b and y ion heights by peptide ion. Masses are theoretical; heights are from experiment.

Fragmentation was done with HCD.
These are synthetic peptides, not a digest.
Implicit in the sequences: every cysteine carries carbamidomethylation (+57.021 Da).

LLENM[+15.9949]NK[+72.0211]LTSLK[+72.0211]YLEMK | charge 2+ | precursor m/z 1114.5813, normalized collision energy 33
147.113|100 "y1"
227.175|54 "b2"
278.153|38 "y2"
407.196|53 "y3"
520.280|49 "y4"
683.343|42 "y5"
883.459|36 "y6"
1083.575|38 "y8"
1184.623|45 "y9"
1297.707|38 "y10"

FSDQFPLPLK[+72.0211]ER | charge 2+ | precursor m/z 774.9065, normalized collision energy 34
175.119|5 "y1"
235.108|8 "b2"
304.162|2 "y2"
350.135|4 "b3"
462.779|1 "y7 2+"
478.193|9 "b4"
504.278|2 "y3"
536.313|1 "y8 2+"
617.362|1 "y4"
625.262|3 "b5"
701.372|1 "y11 2+"
714.414|25 "y5"
827.499|5 "y6"
835.398|1 "b7"
924.551|100 "y7"
1071.620|15 "y8"
1199.678|1 "y9"
1314.705|2 "y10"
1401.737|1 "y11"

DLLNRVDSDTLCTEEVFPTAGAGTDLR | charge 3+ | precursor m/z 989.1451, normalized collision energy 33
175.119|21 "y1"
229.118|8 "b2"
288.203|43 "y2"
479.751|10 "y10 2+"
553.285|7 "y11 2+"
561.299|4 "y5"
565.278|9 "b10 2+"
612.346|3 "b5"
689.358|17 "y7"
711.415|7 "b6"
760.395|10 "y8"
826.442|9 "b7"
861.442|11 "y9"
913.474|4 "b8"
958.495|100 "y10"
1028.501|13 "b9"
1105.564|48 "y11"
1129.548|13 "b10"
1204.632|6 "y12"
1242.632|32 "b11"
1333.675|6 "y13"
1402.663|10 "b12"
1761.796|4 "b15"

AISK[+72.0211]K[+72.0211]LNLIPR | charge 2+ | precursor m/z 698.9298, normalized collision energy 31
175.119|29 "y1"
185.128|19 "b2"
272.172|100 "y2"
385.256|17 "y3"
472.277|1 "b4"
498.340|3 "y4"
563.348|3 "b9 2+"
563.353|3 "y8 2+"
612.383|12 "y5"
663.411|1 "y10 2+"
672.393|7 "b5"
725.467|27 "y6"
785.477|6 "b6"
925.583|26 "y7"
1012.604|5 "b8"
1125.688|3 "b9"
1125.699|3 "y8"
1212.731|28 "y9"

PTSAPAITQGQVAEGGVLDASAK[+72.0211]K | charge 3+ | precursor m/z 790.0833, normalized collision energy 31
147.113|33 "y1"
199.108|10 "b2"
286.140|100 "b3"
347.229|4 "y2"
357.177|71 "b4"
402.727|4 "y7 2+"
418.266|8 "y3"
452.261|18 "y8 2+"
525.267|10 "b6"
573.804|1 "y11 2+"
576.335|32 "y5"
638.351|32 "b7"
658.856|2 "y13 2+"
691.362|56 "y6"
722.886|3 "y14 2+"
804.446|20 "y7"
815.426|5 "y16 2+"
865.950|3 "y17 2+"
867.457|9 "b9"
924.479|2 "b10"
1017.557|16 "y10"
1052.537|16 "b11"
1111.569|55 "b23 2+"
1146.600|19 "y11"
1151.605|5 "b12"
1217.637|11 "y12"
1351.685|2 "b14"
1501.786|1 "y15"
1629.844|3 "y16"

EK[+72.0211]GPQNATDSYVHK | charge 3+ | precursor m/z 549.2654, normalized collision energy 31
147.113|54 "y1"
242.624|5 "b4 2+"
284.172|100 "y2"
306.653|10 "b5 2+"
317.171|18 "y5 2+"
330.166|23 "b2"
363.674|29 "b6 2+"
374.685|15 "y6 2+"
383.240|18 "y3"
387.187|21 "b3"
425.209|5 "y7 2+"
449.717|1 "b8 2+"
460.727|7 "y8 2+"
484.240|24 "b4"
546.303|13 "y4"
550.746|8 "b10 2+"
612.299|29 "b5"
630.304|24 "y11 2+"
633.336|54 "y5"
658.815|41 "y12 2+"
681.812|6 "b12 2+"
726.342|37 "b6"
748.362|65 "y6"
750.342|4 "b13 2+"
758.873|3 "y13 2+"
797.379|5 "b7"
849.410|95 "y7"
920.447|25 "y8"
1034.490|17 "y9"
1100.485|2 "b10"

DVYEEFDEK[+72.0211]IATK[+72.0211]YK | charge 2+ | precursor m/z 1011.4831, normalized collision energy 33
147.113|68 "y1"
215.103|56 "b2"
310.176|99 "y2"
378.166|58 "b3"
510.292|100 "y3"
611.340|82 "y4"
682.377|98 "y5"
795.461|69 "y6"

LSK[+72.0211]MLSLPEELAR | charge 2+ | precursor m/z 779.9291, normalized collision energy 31
175.119|22 "y1"
201.123|11 "b2"
246.156|6 "y2"
359.240|8 "y3"
401.239|48 "b3"
414.235|2 "y7 2+"
488.283|10 "y4"
532.280|10 "b4"
536.291|3 "b9 2+"
617.325|1 "y5"
645.364|1 "b5"
679.871|3 "y11 2+"
714.378|100 "y6"
732.396|1 "b6"
827.462|31 "y7"
914.494|82 "y8"
942.533|2 "b8"
1027.578|60 "y9"
1071.575|1 "b9"
1158.619|45 "y10"
1200.618|1 "b10"
1358.735|3 "y11"
1445.767|2 "y12"

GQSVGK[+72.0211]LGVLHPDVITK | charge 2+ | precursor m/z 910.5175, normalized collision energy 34
147.113|24 "y1"
186.087|41 "b2"
248.160|28 "y2"
273.119|33 "b3"
361.245|11 "y3"
372.188|14 "b4"
460.313|19 "y4"
672.393|100 "y6"
809.452|26 "y7"
922.536|24 "y8"
1078.625|52 "y10"
1191.710|35 "y11"
1448.847|29 "y13"

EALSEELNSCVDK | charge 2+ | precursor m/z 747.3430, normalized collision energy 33
147.113|30 "y1"
201.087|10 "b2"
262.140|100 "y2"
314.171|11 "b3"
401.203|17 "b4"
530.246|12 "b5"
547.245|18 "y9 2+"
659.288|5 "b6"
682.822|19 "y12 2+"
835.398|6 "y7"